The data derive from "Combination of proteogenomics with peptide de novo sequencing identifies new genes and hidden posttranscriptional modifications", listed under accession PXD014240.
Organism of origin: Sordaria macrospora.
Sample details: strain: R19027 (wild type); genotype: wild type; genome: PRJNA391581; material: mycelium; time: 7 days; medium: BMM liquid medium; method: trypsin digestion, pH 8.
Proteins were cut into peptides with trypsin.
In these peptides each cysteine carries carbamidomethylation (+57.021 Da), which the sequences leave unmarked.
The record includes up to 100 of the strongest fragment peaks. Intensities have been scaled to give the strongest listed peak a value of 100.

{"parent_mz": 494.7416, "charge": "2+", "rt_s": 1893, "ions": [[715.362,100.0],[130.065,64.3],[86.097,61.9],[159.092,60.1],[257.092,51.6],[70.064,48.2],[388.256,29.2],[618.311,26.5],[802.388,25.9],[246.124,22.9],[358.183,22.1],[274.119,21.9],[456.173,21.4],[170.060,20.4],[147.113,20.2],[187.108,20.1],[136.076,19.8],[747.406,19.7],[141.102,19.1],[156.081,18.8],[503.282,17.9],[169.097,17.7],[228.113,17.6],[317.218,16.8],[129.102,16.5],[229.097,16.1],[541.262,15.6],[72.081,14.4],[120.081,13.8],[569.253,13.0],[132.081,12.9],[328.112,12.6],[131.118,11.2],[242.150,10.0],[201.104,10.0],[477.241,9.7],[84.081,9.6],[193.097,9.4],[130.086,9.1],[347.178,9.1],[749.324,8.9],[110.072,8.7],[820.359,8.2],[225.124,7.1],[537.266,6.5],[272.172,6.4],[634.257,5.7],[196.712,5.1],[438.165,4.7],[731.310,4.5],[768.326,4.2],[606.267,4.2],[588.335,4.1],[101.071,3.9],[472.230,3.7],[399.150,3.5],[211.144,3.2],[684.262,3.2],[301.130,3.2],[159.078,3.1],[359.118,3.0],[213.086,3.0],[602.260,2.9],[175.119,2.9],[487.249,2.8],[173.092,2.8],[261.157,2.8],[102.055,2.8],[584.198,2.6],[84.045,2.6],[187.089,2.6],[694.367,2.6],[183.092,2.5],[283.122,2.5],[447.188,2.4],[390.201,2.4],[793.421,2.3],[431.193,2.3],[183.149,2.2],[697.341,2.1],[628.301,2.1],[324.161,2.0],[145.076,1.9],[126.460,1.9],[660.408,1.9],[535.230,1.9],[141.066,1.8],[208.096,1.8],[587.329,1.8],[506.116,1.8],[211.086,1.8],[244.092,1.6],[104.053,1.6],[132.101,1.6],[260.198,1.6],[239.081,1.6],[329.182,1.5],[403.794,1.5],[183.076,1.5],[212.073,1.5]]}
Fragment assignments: 147.11 -> y1 +K, 260.20 -> y2 +I, 317.22 -> y3 +G, 388.26 -> y4 +A, 503.28 -> y5 +D, 618.31 -> y6 +D, 715.36 -> y7 +P, 358.18 -> y7²⁺, 802.39 -> y8 +S, 274.12 -> b2 +WS, 129.10 -> y1-H2O, 130.09 -> y1-NH3, 246.12 -> a2, 213.09 -> int PD, 242.15 -> int AGI, 244.09 -> int DAG, 328.11 -> int PDD, 359.12 -> int DDAG, 399.15 -> int PDDA, 456.17 -> int PDDAG, 569.25 -> int PDDAGI, 70.06 -> imm(P), 84.08 -> imm(K-NH3), 86.10 -> imm(L/I), 159.09 -> imm(W)
Best match: WSPDDAGIK
Est. probability: 99%
Modified residues: none; Molecular formula: C44H65N11O15; Monoisotopic mass: 987.4662 Da; Mass error: +2.5 ppm; Share of listed intensity explained: 50%; Cleavages seen: 8 of 8; Source protein: Cofilin (SMACR_12757, A0A8S9A0L3); Species: Sordaria macrospora; Cleavage: one end was not made by the enzyme